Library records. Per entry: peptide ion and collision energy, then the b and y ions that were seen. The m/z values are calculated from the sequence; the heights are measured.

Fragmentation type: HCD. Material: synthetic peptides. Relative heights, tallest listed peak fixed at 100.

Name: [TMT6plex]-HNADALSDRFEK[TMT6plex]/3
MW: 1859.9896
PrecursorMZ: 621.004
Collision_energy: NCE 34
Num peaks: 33
184.1182 6 b1²⁺
241.1397 18 b2²⁺
276.6582 12 b3²⁺
334.1717 78 b4²⁺
367.2291 49 b1
369.6902 26 b5²⁺
376.2757 71 y1
404.7476 62 y4²⁺
462.2610 4 y5²⁺
481.2720 31 b2
505.3183 41 y2
505.7770 3 y6²⁺
552.3091 13 b3
562.3191 1 y7²⁺
597.8376 90 y8²⁺
605.3123 9 b9²⁺
652.3867 54 y3
655.3511 9 y9²⁺
667.3361 100 b4
690.8697 9 y10²⁺
738.3732 49 b5
743.3678 4 b11²⁺
747.8911 29 y11²⁺
808.4879 13 y4
851.4573 21 b6
923.5148 4 y5
1010.5468 7 y6
1053.5162 15 b8
1123.6309 3 y7
1194.6680 13 y8
1309.6949 7 y9
1380.7321 7 y10
1494.7750 13 y11

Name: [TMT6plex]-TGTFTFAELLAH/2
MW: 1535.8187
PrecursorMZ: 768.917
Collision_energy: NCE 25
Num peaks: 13
156.0768 100 y1
227.1139 40 y2
331.2179 2 b1
340.1979 11 y3
453.2820 5 y4
636.3555 2 b4
653.3617 2 y6
737.4031 5 b5
884.4716 6 b6
1084.5513 24 b8
1197.6353 18 b9
1310.7194 27 b10
1381.7565 47 b11

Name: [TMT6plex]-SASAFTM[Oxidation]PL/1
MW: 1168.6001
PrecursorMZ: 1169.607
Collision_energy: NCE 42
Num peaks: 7
229.1547 21 y2
317.2022 42 b1
388.2393 44 b2
475.2714 100 b3
546.3085 80 b4
693.3769 43 b5
794.4246 13 b6

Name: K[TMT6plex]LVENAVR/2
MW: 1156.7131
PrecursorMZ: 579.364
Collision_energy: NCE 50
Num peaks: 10
175.1190 100 y1
274.1874 6 y2
345.2245 5 y3
459.2674 15 y4
471.3492 68 b2
570.4177 26 b3
588.3100 3 y5
699.4603 19 b4
800.4625 4 y7
813.5032 10 b5

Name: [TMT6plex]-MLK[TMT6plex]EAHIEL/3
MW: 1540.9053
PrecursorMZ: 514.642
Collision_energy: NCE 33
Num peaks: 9
132.1019 2 y1
261.1445 3 y2
374.2286 2 y3
416.2800 3 b3²⁺
480.8013 18 b4²⁺
516.3198 78 b5²⁺
584.8493 100 b6²⁺
641.3913 7 b7²⁺
705.9126 2 b8²⁺

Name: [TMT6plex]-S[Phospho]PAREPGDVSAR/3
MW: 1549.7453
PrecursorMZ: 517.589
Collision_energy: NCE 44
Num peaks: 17
175.1190 92 y1
246.1561 8 y2
333.1881 17 y3
351.1825 9 y7²⁺
361.1834 18 b4²⁺
397.1686 26 b1
425.7047 4 b5²⁺
432.2565 100 y4
493.7543 4 y9²⁺
529.2729 7 y10²⁺
547.2834 11 y5
560.2553 22 b8²⁺
565.2584 7 b3
577.7993 32 y11²⁺
604.3049 40 y6
701.3577 73 y7
830.4003 11 y8

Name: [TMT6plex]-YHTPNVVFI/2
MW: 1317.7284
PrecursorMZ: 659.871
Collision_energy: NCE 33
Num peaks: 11
279.1703 13 y2
393.2336 1 b1
421.7216 58 b5²⁺
471.2558 100 b6²⁺
520.7900 28 b7²⁺
530.2924 5 b2
594.3242 3 b8²⁺
631.3401 18 b3
842.4358 5 b5
941.5042 7 b6
1040.5726 7 b7

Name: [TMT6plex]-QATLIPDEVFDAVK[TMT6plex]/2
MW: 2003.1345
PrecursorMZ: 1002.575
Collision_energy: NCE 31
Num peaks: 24
358.2288 21 b1
376.2757 31 y1
429.2659 15 b2
475.3441 8 y2
530.3136 21 b3
546.3813 42 y3
643.3976 55 b4
661.4082 6 y4
756.4817 100 b5
808.4766 6 y5
907.5450 5 y6
968.5614 9 b7
1036.5876 9 y7
1097.6040 4 b8
1151.6146 3 y8
1196.6724 4 b9
1248.6674 77 y9
1361.7513 12 y10
1458.7678 10 b11
1474.8354 4 y11
1529.8049 2 b12
1575.8832 4 y12
1628.8733 4 b13
1646.9203 5 y13

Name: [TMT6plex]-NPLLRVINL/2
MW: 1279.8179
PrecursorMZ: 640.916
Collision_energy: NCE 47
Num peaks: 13
132.1019 2 y1
246.1448 8 y2
344.2131 100 b1
412.2712 21 b5²⁺
441.2659 17 b2
461.8054 4 b6²⁺
518.3475 2 b7²⁺
554.3500 48 b3
614.3984 5 y5
667.4340 16 b4
727.4825 4 y6
840.5665 1 y7
937.6193 8 y8